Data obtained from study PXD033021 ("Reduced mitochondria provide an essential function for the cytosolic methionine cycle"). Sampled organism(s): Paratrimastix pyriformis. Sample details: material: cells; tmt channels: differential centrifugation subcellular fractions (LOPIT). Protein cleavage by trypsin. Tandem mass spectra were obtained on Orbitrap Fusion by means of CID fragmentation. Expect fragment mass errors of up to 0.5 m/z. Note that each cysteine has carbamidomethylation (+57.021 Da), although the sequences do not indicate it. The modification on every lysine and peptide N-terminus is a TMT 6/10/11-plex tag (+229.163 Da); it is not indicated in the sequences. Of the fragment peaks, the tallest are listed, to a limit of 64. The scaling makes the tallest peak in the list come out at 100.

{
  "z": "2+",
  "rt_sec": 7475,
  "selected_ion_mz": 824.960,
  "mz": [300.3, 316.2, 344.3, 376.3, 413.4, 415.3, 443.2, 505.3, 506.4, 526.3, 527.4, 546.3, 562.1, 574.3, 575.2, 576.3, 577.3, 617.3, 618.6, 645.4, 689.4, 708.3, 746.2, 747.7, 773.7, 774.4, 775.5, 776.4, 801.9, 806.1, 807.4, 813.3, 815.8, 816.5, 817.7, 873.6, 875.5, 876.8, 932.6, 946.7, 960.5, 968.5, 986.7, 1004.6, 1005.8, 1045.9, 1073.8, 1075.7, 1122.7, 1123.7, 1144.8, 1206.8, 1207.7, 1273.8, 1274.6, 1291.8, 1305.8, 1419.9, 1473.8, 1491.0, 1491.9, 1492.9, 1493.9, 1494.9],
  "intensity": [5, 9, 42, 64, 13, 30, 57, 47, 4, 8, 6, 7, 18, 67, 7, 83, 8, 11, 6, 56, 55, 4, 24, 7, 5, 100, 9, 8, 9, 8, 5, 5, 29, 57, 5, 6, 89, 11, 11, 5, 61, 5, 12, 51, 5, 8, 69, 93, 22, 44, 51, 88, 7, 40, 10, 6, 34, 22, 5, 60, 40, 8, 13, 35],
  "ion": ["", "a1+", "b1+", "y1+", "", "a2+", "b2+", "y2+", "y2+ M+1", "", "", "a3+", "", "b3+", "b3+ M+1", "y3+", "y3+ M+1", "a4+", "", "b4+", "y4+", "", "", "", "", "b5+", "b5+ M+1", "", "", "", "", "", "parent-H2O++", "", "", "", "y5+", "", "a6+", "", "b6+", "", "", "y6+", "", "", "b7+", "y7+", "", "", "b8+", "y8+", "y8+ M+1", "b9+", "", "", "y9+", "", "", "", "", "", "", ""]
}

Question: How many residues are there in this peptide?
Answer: 10 residues.

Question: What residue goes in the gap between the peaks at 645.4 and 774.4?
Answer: The observed gap, 129.0, agrees with the residue mass of glutamate (E), 129.0.

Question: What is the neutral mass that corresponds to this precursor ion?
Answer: Mass (neutral) 1647.905 Da, computed as (m/z − 1.00728) × 2.

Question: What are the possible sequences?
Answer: NVMAEWLAEK (confidence 99%)

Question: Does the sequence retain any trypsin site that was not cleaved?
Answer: None were missed.

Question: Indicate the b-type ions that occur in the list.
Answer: b1, b2, b3, b4, b5, b6, b7, b8 and b9.

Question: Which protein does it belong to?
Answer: Kinesin-like protein (PAPYR_8701, A0ABQ8UFJ9), residues 762 to 771.

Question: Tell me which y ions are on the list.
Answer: y1, y2, y3, y4, y5, y6, y7, y8 and y9.